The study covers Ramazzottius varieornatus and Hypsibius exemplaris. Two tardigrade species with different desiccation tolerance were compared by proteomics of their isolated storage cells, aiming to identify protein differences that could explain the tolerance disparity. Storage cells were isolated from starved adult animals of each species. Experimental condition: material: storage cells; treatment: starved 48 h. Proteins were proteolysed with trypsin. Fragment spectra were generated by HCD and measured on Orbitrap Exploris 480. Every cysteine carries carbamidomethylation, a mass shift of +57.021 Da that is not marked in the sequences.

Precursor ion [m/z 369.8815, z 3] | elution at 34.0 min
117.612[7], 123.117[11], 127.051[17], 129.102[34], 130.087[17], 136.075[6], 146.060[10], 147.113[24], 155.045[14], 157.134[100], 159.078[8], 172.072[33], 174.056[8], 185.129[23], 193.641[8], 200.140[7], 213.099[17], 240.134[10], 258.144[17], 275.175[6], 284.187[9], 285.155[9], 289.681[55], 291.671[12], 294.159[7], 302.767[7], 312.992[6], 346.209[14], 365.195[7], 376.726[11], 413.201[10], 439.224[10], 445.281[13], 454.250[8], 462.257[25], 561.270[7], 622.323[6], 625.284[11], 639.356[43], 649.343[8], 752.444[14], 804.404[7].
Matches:
1. ALGNLGHVAQK - 0.99
Modifications: none | Molecular formula: C48H82N16O14 | Monoisotopic mass: 1106.6196 Da | Error: +2.7 ppm | Share of listed intensity explained: 60% | Bond coverage: 8 of 10 | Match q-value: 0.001 | Protein match: Apolipoprotein B-100 (BV898_00099, A0A1W0XEP6) | Organism: Hypsibius exemplaris | Residues the ladder does not order: A1-L2, G3-N4
Fragment assignments: 157.134 = a(2), 639.356 = y(6), 129.102 = y(1)-18, 172.072 = internal-GN, 462.257 = y(9)^2, 147.113 = y(1), 185.129 = b(2), 258.144 = y(2)-17, 130.087 = y(1)-17, 346.209 = y(3), 752.444 = y(7), 445.281 = y(4), 291.671 = y(5)^2, 376.726 = y(7)^2, 285.155 = internal-LGN, 294.159 = internal-GHV, 365.195 = internal-GHVA, 275.175 = y(2)